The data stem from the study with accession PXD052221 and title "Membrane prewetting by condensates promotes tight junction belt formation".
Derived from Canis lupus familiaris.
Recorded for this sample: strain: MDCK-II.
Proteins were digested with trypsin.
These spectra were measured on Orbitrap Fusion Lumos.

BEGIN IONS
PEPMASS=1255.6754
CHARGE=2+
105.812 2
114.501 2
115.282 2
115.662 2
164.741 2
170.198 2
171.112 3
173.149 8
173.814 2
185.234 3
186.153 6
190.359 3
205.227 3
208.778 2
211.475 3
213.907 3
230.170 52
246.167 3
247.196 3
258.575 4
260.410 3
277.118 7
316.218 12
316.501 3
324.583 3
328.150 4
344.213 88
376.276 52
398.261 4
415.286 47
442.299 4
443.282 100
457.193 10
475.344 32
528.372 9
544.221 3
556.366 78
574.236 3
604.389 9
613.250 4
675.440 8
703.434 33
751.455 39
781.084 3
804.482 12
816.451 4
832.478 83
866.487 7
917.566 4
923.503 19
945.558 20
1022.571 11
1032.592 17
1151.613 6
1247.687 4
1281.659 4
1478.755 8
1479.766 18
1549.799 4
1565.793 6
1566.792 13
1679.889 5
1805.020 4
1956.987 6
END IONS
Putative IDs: {"[TMT6plex]-NVIFEISPTEEVGDFEVK[TMT6plex]": "99%"}
Formula: C109[13C]8H182N22[15N]2O36
Monoisotopic mass: 2509.3358 Da
Precursor mass error: +0.2 ppm
Intensity explained: 84%
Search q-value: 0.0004
Protein's organism: Canis lupus
Stretches of unproven order: P8-E10
Peaks accounted for: 230.170 tag ion | 277.118 int. FE | 316.218 a1 | 328.150 int. PTE | 344.213 b1 | 376.276 y1 | 415.286 a2 | 443.282 b2 | 457.193 int. PTEE | 475.344 y2 | 528.372 a3 | 556.366 b3 | 604.389 y3 | 675.440 a4 | 703.434 b4 | 751.455 y4 | 804.482 a5 | 832.478 b5 | 866.487 y5 | 917.566 a6 | 923.503 y6 | 945.558 b6 | 1022.571 y7 | 1032.592 b7 | 1151.613 y8 | 1478.755 y11 | 1565.793 y12